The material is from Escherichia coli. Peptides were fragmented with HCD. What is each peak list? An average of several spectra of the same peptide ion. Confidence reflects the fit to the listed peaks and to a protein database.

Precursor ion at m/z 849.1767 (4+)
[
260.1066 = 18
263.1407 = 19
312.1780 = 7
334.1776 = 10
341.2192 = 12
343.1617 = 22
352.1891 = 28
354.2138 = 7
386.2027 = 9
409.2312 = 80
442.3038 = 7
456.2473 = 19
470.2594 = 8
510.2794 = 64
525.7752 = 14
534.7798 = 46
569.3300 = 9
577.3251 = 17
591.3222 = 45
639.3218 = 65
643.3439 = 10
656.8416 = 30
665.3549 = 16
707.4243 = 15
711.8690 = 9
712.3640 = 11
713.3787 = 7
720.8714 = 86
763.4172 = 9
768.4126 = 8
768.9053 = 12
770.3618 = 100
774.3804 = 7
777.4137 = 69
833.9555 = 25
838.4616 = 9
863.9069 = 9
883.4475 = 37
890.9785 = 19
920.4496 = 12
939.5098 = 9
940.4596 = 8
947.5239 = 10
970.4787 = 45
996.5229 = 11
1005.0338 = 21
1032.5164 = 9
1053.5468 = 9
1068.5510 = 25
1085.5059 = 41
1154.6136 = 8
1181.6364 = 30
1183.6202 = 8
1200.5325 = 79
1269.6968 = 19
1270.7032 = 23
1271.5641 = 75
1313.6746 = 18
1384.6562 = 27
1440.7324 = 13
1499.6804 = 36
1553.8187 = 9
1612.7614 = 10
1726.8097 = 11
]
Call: KSLIAGHMTEIMQLLN(deam)LDLADDSLMETPHR, secure, 99%
Explained intensity: 77%
Backbone bonds with an ion: 23 of 29
Source protein: GTP cyclohydrolase 1 (folE, P0A6T5)
Taxon: Escherichia coli
Residues whose order the peaks leave open: K1-I4, A5-H7, H29-R30
Ion assignments: 260.1066 = MQ internal | 312.1780 = y2 | 354.2138 = b7++ | 409.2312 = y3 | 442.3038 = b4 | 470.2594 = b9++ | 510.2794 = y4 | 525.7752 = b10-H2O++ | 534.7798 = b10++ | 591.3222 = b11++ | 639.3218 = y5 | 656.8416 = b12++ | 707.4243 = b7 | 711.8690 = b13-H2O++ | 712.3640 = b13-NH3++ | 720.8714 = b13++ | 768.4126 = b14-H2O++ | 768.9053 = b14-NH3++ | 770.3618 = y6 | 777.4137 = b14++ | 833.9555 = b15++ | 838.4616 = b8 | 883.4475 = y7 | 939.5098 = b9 | 970.4787 = y8 | 996.5229 = b18-H2O++ | 1032.5164 = y18-H2O++ | 1053.5468 = b19-NH3++ | 1068.5510 = b10 | 1085.5059 = y9 | 1181.6364 = b11 | 1200.5325 = y10 | 1271.5641 = y11 | 1384.6562 = y12 | 1440.7324 = b13 | 1499.6804 = y13 | 1553.8187 = b14 | 1612.7614 = y14